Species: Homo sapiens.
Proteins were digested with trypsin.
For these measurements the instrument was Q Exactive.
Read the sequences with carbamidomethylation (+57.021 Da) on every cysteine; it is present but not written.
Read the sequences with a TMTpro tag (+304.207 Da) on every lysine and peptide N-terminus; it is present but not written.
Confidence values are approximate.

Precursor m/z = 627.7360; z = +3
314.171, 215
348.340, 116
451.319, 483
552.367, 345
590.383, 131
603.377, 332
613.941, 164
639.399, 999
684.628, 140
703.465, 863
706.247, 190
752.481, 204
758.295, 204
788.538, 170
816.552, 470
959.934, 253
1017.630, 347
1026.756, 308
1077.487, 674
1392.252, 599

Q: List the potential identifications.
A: {"VVSIIAELLSTK": "very high"}

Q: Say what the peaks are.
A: {"451.319": "y1", "552.367": "y2", "639.399": "y3", "752.481": "y4", "590.383": "b3", "703.465": "b4", "816.552": "b5", "314.171": "IAE internal"}

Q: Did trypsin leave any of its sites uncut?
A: None were missed.

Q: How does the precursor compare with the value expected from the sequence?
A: Referenced to the computed m/z of 627.7354, the error is +1.0 ppm.

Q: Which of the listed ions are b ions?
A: b3, b4 and b5.